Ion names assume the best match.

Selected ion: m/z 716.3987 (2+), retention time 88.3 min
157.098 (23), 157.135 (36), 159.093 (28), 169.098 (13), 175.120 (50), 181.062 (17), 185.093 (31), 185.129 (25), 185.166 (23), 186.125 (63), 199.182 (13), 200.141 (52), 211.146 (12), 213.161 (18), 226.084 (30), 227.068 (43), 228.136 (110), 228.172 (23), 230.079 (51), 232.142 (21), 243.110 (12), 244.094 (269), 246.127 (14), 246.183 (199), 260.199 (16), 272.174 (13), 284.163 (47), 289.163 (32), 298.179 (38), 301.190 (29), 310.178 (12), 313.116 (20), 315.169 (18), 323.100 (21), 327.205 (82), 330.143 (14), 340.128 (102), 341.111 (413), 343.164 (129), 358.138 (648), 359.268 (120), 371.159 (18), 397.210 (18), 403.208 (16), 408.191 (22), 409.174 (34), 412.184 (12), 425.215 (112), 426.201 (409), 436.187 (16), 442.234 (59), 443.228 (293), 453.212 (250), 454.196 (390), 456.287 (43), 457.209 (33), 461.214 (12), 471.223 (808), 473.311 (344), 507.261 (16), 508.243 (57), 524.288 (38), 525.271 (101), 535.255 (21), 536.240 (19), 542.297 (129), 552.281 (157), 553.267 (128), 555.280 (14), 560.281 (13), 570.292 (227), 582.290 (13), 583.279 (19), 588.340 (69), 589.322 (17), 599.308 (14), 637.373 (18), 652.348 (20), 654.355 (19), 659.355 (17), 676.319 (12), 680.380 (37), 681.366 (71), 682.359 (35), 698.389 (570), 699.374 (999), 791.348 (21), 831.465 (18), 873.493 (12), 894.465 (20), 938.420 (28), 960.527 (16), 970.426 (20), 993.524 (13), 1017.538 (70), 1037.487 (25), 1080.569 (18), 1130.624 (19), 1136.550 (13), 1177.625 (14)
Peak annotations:
y1 175.120
y2 232.142
y5 461.214
y6 560.281
y7 659.355
y11 1017.538
y12 1130.624
y3-17 330.143
b3-18 284.163
Leading candidate: TSLIGSTLVVGGDGR (90%)
PTMs: none
Calculated monoisotopic mass: 1430.7729 Da
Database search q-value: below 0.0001
Protein match: phosphoglucomutase (alpha-D-glucose-1,6-bisphosphate-dependent) (A0A8R2ANZ7)
Residues: 48-62
Species: Bombyx mori
Precursor neutral mass: 1430.783 Da

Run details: The sample comes from Bombyx mori. Recorded for this sample: material: whole animal; time: egg, freshly laid (white); stage: egg. Protease for the digest: trypsin. Instrument and fragmentation method: Orbitrap Exploris 480, HCD.